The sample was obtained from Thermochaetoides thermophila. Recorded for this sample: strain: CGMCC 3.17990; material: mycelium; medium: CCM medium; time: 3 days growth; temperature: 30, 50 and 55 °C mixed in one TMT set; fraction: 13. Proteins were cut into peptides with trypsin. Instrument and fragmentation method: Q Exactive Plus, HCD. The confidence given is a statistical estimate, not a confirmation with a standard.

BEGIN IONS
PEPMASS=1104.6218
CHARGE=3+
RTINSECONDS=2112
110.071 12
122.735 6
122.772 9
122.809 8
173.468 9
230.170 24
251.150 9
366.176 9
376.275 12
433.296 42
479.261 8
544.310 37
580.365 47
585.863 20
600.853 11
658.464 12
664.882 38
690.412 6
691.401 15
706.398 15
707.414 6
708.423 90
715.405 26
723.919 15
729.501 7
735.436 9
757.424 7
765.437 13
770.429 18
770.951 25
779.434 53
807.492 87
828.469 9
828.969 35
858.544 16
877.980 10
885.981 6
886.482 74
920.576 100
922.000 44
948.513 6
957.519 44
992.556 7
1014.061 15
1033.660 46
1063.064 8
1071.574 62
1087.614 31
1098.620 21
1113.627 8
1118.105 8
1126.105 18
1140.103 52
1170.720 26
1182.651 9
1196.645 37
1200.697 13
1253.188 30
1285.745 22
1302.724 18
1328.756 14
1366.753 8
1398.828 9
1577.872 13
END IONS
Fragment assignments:
y1 376.275
y2 433.296
y3 580.365
y4 708.423
y5 807.492
y6 920.576
y7 1033.660
y8 1170.720
y8++ 585.863
y9 1285.745
y10 1398.828
y11++ 735.436
y12++ 770.951
y13++ 828.469
y16++ 992.556
b2 658.464
b3 729.501
b4 858.544
b7 1087.614
b7++ 544.310
b8 1200.697
b8++ 600.853
b9 1328.756
b9++ 664.882
b10++ 715.405
b11++ 779.434
b12++ 828.969
b13++ 886.482
b14++ 922.000
b15++ 957.519
b16++ 1014.061
b17++ 1071.574
b18++ 1140.103
b19++ 1196.645
b20++ 1253.188
b21++ 1302.724
b22++ 1366.753
y4-H2O 690.412
y4-NH3 691.401
b10-H2O++ 706.398
b11-H2O++ 770.429
b15-H2O++ 948.513
b17-NH3++ 1063.064
parent-H2O+++ 1098.620
internal HL 251.150
internal LDH 366.176
internal LDHL 479.261
H immonium 110.071
cleaved tag 230.170
What it could be:
* [TMT6plex]-AK[TMT6plex]AEGGDIQTQVDAALDHLLVQFGK[TMT6plex] (secure, 99%)
Mods: a TMT 6/10/11-plex tag on the N-terminus, a TMT 6/10/11-plex tag on K2 and a TMT 6/10/11-plex tag on K25
Calculated mass: 3310.8494 Da
Mass error: -1.8 ppm
Backbone bonds with an ion: 21 of 24
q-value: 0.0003
Protein match: Transaldolase (CTHT_0013420, G0S1F6)
Protein's organism: Chaetomium thermophilum